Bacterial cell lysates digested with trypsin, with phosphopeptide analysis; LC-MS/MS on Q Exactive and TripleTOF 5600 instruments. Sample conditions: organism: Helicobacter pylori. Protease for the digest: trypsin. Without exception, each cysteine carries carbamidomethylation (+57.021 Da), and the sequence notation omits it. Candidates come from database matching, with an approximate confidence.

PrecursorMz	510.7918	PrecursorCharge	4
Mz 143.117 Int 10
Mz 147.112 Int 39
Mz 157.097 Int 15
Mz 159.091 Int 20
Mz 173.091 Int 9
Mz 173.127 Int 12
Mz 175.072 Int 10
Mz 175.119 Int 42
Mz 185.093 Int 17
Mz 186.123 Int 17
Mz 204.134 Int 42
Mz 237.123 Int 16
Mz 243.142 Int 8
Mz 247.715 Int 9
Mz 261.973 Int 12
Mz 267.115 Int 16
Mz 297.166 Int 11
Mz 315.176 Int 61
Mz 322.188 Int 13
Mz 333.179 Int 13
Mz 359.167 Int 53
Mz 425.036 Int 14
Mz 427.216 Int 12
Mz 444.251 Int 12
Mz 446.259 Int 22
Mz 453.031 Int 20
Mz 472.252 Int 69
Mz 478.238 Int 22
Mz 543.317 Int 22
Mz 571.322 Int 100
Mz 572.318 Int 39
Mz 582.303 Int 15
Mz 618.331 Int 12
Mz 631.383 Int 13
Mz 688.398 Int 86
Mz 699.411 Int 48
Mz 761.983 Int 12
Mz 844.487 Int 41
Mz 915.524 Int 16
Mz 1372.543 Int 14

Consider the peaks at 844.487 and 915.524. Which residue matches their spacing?
Difference 71.037, in line with alanine (A) (residue mass 71.037).

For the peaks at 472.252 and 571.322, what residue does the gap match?
The separation is 99.070, consistent with valine (V) at residue mass 99.068.

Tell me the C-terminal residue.
K, that is, lysine.

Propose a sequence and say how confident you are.
RSDIVKPSELAGVGGKIEGK
ID confidence: almost certain
Could also be: none

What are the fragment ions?
b5 at 571.322 | y7 at 688.398 | b4 at 472.252 | b3 at 359.167 | b6 at 699.411 | y2 at 204.134 | y9 at 844.487 | y1 at 147.112 | y4 at 446.259 | y2-H2O at 186.123 | int. PS at 185.093 | y10 at 915.524 | int. GV at 157.097 | y3 at 333.179 | y6 at 631.383 | b12-H2O²⁺ at 618.331 | int. PSEL at 427.216